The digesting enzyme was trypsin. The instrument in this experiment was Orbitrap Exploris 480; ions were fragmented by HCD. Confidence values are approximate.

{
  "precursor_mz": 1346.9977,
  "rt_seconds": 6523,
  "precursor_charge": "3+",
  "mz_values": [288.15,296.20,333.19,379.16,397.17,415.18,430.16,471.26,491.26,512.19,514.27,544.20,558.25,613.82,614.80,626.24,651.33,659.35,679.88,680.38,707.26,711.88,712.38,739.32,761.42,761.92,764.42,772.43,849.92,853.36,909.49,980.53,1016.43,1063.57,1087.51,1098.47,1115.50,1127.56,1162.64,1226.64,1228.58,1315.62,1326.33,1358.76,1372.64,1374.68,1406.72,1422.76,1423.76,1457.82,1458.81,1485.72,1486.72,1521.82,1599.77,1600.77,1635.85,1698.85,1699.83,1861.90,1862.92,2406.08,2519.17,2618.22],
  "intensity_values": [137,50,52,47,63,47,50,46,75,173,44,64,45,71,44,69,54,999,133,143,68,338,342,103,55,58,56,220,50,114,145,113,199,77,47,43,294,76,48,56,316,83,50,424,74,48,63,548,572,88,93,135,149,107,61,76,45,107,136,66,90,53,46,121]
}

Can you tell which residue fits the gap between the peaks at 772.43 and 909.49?
Observed difference: 137.06. Matching residue: histidine (H). Residue mass: 137.06.

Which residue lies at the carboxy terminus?
R = arginine.

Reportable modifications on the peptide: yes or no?
Yes. Modification entry: carbamidomethylation on C3, deamidation on N4 and oxidation on M27.

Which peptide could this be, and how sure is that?
HVC(cam)N(deam)NLNYVISGINVYNQDADIVPVVM(ox)AHLPAGTSAR (fairly confident) or HVC(cam)NN(deam)LNYVISGINVYNQDADIVPVVM(ox)AHLPAGTSAR (doubtful)
Localization is not certain.

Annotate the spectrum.
- internal-VPV, 296.20
- y3, 333.19
- b3-H2O, 379.16
- b3, 397.17
- internal-QDAD, 430.16
- y5, 491.26
- b4, 512.19
- internal-PVVM(ox)A, 514.27
- b9^2+, 558.25
- y12^2+, 613.82
- b5, 626.24
- internal-PVVM(ox)AH, 651.33
- y7, 659.35
- y14-CH4SO^2+, 679.88
- y14-CH4SO^2+ 13C, 680.38
- y14^2+, 711.88
- y14^2+ 13C, 712.38
- b6, 739.32
- y15^2+, 761.42
- y15^2+ 13C, 761.92
- y8, 772.43
- b15^2+, 849.92
- b7, 853.36
- y9, 909.49
- y10, 980.53
- b8, 1016.43
- y11-CH4SO, 1063.57
- a9, 1087.51
- b9-NH3, 1098.47
- b9, 1115.50
- y11, 1127.56
- y12-CH4SO, 1162.64
- y12, 1226.64
- b10, 1228.58
- b11, 1315.62
- y14-CH4SO, 1358.76
- b12, 1372.64
- y14, 1422.76
- y14 13C, 1423.76
- y15-CH4SO, 1457.82
- y15-CH4SO 13C, 1458.81
- b13, 1485.72
- b13 13C, 1486.72
- y15, 1521.82
- b14, 1599.77
- b14 13C, 1600.77
- b15, 1698.85
- b16, 1861.90
- b16 13C, 1862.92

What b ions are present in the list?
b3, b4, b5, b6, b7, b8, b9, b10, b11, b12, b13, b14, b15 and b16.

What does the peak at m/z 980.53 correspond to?
The ion y10 gives the peak at m/z 980.53; it corresponds to the last 10 residues (AHLPAGTSAR), charge 1+.